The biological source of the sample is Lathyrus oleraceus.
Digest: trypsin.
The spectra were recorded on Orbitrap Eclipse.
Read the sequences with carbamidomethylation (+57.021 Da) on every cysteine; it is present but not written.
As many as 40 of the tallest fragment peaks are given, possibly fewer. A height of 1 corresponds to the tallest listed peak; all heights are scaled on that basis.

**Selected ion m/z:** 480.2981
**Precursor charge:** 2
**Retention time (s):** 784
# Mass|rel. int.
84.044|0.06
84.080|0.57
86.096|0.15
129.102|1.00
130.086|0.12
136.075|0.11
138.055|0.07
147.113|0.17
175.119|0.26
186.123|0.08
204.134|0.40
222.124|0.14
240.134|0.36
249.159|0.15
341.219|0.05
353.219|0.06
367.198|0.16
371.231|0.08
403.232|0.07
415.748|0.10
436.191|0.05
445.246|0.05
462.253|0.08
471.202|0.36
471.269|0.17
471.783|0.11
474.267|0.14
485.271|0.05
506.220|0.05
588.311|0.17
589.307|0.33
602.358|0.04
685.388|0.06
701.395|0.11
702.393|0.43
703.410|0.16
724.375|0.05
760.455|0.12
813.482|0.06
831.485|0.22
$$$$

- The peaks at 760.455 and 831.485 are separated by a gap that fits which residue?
  The gap is 71.030, which matches alanine (A), residue mass 71.037.

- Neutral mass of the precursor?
  Neutral mass: 958.582 Da; formula: (m/z − 1.00728) × 2.

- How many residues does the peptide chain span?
  The peptide is 9 residues long.

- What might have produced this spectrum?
  #1 KAGIDLSKK (confidence 99%)

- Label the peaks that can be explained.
  147.113: y1
760.455: y7
831.485: y8
485.271: b5
685.388: b7
813.482: b8
129.102: y1-H2O
130.086: y1-NH3
240.134: b3-NH3
353.219: b4-NH3
471.783: parent-NH3++
84.080: Imm-K-NH3
86.096: Imm-L/I
Probable co-eluting peptide: EKINAVER [z=2] - y1 175.119, b3 371.231, y3 403.232, y4 474.267, y5 588.311, y6 701.395